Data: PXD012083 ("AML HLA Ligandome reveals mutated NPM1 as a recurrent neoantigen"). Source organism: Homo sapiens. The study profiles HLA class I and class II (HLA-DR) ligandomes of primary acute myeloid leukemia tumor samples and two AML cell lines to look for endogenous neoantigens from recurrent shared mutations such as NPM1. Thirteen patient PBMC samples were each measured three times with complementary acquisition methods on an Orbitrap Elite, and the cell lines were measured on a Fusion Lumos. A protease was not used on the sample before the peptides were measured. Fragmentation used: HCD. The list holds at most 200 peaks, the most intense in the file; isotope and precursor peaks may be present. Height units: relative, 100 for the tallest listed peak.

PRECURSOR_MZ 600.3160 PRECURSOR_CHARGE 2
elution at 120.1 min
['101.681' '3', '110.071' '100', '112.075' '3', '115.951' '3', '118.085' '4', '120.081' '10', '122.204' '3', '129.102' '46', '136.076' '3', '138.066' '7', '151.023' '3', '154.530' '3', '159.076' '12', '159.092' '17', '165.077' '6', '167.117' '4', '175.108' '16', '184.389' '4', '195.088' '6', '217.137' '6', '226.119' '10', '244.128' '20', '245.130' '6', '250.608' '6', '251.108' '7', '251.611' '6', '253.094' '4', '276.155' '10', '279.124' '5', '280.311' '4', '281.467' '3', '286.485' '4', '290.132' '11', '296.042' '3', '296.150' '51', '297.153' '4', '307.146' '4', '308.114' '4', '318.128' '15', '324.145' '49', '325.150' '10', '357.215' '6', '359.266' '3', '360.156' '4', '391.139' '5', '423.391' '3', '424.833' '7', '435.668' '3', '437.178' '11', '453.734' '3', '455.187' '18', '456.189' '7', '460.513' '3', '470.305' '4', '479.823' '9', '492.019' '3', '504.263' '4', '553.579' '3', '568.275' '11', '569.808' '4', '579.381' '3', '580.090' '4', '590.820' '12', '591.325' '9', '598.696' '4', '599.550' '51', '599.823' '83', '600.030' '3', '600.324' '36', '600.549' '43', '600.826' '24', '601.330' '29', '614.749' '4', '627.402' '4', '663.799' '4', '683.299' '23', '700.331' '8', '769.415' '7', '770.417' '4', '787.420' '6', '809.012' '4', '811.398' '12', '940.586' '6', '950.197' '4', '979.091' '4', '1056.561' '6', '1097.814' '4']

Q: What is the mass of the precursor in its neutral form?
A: It is 1198.617 Da, since (m/z − 1.00728) × 2 gives that value.

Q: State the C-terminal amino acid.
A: Valine, symbol V.

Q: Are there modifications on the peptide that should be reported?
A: The answer is no.

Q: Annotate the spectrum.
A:
118.085	y1 +V
175.108	y2 +G
276.155	y3 +T
324.145	b2 +HW
455.187	b3 +M
568.275	b4 +L
683.299	b5 +D
811.398	b6 +K
437.178	b3-H2O
453.734	b7-H2O(2+)
504.263	b8-H2O(2+)
296.150	a2
159.076	int(TG)
217.137	int(ML-CO)
244.128	int(DK)
245.130	int(ML)
290.132	int(WM-CO)
318.128	int(WM)
357.215	int(LDK)
110.071	imm H
159.092	imm W
297.153	a2+i
325.150	b2+i
456.189	b3+i

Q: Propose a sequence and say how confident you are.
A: HWMLDKLTGV - 99%

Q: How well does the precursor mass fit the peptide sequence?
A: From the calculated m/z, 600.3157, an error of +0.5 ppm follows.